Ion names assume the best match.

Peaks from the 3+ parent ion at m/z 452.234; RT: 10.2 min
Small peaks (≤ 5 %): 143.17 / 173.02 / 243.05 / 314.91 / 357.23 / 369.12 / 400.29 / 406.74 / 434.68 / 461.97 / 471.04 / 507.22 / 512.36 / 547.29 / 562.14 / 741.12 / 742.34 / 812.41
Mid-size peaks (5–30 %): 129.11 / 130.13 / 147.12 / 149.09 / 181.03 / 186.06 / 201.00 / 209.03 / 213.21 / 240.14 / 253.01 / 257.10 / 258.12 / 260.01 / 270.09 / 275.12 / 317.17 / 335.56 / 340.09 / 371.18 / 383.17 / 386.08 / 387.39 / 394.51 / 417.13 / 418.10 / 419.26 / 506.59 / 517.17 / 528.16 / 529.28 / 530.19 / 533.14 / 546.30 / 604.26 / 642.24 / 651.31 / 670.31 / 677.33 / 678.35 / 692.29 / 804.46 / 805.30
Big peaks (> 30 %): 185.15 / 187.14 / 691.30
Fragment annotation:
y1 +K 147.12
y2 +L 260.01
y5 +TAT 533.14
y7 +SG 677.33
y12++ 604.26
b6++ 340.09
b7++ +S 383.17
y1-H2O 129.11
First choice: FNTVSESGTATLK
How sure: probable, 85%
Not ruled out: anything else, outside chance, 15%
Elemental formula: C58H95N15O22; Calculated mass: 1353.6776 Da; Bond coverage: 6 of 12; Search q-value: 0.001; Protein: Uncharacterized protein C6orf132 (C6orf132, Q5T0Z8); Protein's organism: Homo sapiens; Precursor neutral mass: 1353.680 Da; Order taken from the database: N2-E6, T9-T11

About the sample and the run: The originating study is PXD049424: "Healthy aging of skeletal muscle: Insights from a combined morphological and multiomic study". In terms of species, the sample is from Homo sapiens. The sample: material: skeletal muscle biopsy; clinical group: healthy (no neuromuscular disorder); extract: whole tissue protein lysate, tryptic digest. Proteins were cut into peptides with trypsin. The instrument in this experiment was Orbitrap Fusion Lumos; ions were fragmented by HCD. The fragment scans are low resolution (about ±0.5 m/z).